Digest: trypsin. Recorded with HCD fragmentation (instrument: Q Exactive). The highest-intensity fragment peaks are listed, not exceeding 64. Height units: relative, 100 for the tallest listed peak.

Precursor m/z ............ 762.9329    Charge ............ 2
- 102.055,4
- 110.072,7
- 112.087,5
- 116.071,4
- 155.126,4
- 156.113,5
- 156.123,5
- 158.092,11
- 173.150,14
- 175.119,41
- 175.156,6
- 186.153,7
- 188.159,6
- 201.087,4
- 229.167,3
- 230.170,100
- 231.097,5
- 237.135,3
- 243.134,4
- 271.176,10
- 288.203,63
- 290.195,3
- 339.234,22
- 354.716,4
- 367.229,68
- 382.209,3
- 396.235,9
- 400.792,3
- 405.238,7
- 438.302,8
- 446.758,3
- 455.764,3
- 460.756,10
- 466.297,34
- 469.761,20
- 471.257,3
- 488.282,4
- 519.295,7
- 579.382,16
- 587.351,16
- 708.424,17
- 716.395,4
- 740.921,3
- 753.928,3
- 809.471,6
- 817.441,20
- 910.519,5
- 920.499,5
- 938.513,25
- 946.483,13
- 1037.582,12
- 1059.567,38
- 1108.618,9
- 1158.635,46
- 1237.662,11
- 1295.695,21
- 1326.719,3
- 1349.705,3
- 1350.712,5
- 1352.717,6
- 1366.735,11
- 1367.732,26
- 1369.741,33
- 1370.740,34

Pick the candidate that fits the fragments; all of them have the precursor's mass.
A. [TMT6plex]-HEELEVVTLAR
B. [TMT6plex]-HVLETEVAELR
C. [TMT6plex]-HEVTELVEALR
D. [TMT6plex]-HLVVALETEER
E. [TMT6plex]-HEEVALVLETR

B, [TMT6plex]-HVLETEVAELR. Matched ions (b and y): 3 for A, 21 for B, 11 for C, 5 for D and 3 for E.

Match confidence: 0.99
Peak assignments:
immonium E	102.055
immonium H	110.072
immonium R-NH3	112.087
y_1-NH3+	158.092
y_1+	175.119
internal AE	201.087
whole tag	230.170
internal ET	231.097
internal LE	243.134
y_2-NH3+	271.176
y_2+	288.203
a_1+	339.234
b_1+	367.229
b_5-H2O++	396.235
b_5++	405.238
a_2+	438.302
b_6-H2O++	460.756
b_2+	466.297
b_6++	469.761
y_4-NH3+	471.257
y_4+	488.282
b_7++	519.295
b_3+	579.382
y_5+	587.351
b_4+	708.424
y_6+	716.395
p-H2O++	753.928
b_5+	809.471
y_7+	817.441
a_6+	910.519
b_6-H2O+	920.499
b_6+	938.513
y_8+	946.483
b_7+	1037.582
y_9+	1059.567
b_8+	1108.618
y_10+	1158.635
b_9+	1237.662